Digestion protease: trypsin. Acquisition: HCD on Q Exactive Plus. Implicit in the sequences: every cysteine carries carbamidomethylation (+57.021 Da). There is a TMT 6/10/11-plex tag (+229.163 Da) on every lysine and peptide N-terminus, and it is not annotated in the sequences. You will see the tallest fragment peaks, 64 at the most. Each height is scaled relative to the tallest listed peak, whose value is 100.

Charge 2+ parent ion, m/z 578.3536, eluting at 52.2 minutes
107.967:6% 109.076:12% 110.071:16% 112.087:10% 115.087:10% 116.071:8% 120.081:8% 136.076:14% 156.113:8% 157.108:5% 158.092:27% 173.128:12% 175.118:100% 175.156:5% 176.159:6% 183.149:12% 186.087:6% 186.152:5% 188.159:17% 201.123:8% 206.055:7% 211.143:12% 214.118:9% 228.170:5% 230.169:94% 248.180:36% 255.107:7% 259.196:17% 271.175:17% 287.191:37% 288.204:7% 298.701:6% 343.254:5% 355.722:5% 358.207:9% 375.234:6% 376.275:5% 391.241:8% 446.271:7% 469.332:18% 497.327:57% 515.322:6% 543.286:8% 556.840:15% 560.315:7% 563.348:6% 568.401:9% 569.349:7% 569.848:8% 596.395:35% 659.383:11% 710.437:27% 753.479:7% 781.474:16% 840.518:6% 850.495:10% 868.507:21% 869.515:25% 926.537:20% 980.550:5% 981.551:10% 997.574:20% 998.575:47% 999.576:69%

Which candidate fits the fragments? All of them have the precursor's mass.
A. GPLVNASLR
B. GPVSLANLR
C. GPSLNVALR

(A)
b and y ions matched to peaks: 13 for A, 5 for B and 5 for C.

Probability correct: 0.99
Ions assigned: 112.087 [Imm-R-NH3], 157.108 [y1-H2O], 158.092 [y1-NH3], 173.128 [internal-SL-CO], 175.118 [y1], 183.149 [internal-PL-CO], 186.087 [internal-NA], 201.123 [internal-SL], 211.143 [internal-PL], 214.118 [internal-VN], 230.169 [tag ion], 259.196 [a1], 271.175 [y2-NH3], 287.191 [b1], 288.204 [y2], 358.207 [y3-NH3], 375.234 [y3], 446.271 [y4], 469.332 [a3], 497.327 [b3], 543.286 [y5-NH3], 560.315 [y5], 568.401 [a4], 569.349 [parent-H2O++], 569.848 [parent-H2O++ isotope], 596.395 [b4], 659.383 [y6], 710.437 [b5], 753.479 [a6], 781.474 [b6], 850.495 [b7-H2O], 868.507 [b7], 869.515 [y8]